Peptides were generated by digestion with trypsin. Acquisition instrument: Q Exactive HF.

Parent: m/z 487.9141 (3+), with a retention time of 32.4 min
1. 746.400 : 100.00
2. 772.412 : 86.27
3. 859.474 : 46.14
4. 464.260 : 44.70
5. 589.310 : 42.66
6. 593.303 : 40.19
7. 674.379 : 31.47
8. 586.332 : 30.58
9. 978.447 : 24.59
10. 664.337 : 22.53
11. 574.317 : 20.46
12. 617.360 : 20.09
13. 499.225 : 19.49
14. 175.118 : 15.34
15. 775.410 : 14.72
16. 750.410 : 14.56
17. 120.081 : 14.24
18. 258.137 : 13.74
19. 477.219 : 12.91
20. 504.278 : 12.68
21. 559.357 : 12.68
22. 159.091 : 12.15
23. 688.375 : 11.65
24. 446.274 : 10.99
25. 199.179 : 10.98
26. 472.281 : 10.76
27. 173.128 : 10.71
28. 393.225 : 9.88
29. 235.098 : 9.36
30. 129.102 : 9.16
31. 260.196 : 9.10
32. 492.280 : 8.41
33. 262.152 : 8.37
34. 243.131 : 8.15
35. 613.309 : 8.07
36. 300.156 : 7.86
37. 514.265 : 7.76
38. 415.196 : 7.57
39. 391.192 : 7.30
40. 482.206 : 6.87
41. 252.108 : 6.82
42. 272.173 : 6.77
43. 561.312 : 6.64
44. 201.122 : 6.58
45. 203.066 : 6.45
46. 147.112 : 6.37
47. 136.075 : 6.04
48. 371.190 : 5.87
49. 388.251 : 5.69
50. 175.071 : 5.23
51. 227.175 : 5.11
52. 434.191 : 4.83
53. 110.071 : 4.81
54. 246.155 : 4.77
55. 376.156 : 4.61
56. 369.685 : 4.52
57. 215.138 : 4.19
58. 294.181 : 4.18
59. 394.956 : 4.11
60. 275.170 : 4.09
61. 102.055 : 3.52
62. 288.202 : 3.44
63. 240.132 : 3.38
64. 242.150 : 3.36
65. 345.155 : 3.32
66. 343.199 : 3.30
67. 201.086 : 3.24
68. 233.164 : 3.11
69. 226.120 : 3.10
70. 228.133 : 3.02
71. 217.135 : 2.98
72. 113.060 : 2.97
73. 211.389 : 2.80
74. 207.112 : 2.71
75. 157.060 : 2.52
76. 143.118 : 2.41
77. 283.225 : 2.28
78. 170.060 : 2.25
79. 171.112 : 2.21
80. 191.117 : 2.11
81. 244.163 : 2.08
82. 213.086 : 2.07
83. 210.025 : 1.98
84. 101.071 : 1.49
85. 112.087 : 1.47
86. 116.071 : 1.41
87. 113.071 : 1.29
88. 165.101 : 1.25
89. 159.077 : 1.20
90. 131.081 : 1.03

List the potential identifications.
LADALEANAEAFAR
Assignment confidence: 0.99

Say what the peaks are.
- imm E, 102.06
- imm R-NH3, 112.09
- imm F, 120.08
- y(1), 175.12
- y(2), 246.16
- b(3), 300.16
- a(4), 343.20
- b(4), 371.19
- y(3), 393.23
- y(4), 464.26
- y(5), 593.30
- b(6), 613.31
- y(6), 664.34
- y(9), 978.45

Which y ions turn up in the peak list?
y1, y2, y3, y4, y5, y6 and y9.

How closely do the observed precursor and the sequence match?
Using the theoretical m/z of 487.9159, one obtains an error of -3.7 ppm.